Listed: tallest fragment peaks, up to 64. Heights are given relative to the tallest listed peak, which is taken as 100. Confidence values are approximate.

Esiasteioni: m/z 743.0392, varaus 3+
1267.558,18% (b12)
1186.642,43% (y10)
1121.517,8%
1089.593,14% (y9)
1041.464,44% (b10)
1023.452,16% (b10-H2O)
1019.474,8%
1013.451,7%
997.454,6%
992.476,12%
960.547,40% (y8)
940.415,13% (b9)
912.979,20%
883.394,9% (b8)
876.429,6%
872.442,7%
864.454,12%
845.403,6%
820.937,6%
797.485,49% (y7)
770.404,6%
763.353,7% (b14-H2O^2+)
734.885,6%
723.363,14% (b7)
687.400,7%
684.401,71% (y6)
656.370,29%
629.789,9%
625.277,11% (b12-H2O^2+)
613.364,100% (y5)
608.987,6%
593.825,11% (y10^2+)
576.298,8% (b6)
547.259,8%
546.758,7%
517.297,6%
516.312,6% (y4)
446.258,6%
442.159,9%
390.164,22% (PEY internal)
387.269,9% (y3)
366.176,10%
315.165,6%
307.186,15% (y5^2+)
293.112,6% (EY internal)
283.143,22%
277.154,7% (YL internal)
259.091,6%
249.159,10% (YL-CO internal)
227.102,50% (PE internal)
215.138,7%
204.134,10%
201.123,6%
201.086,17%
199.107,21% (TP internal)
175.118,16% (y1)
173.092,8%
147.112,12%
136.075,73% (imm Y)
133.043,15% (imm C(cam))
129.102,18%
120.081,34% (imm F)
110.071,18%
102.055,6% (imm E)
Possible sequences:
#1 KGTTSTFC[+57.0215]GTPEYLAPEVLR	very high
Formula: C98H155N25O32S | Monoisotopic mass: 2226.0991 Da | Precursor mass error: -1.5 ppm | Bonds covered: 13 of 19 | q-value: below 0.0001 | Precursor neutral mass: 2226.096 Da

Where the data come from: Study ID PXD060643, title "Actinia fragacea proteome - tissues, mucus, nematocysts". The sample material stems from Actinia fragacea. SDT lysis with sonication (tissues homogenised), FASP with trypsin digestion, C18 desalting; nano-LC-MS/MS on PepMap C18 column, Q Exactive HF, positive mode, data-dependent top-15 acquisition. Sample details: material: nematocysts; extract: SDT buffer protein extract, trypsin digest. Enzyme: trypsin. Note that the instrument was Q Exactive HF.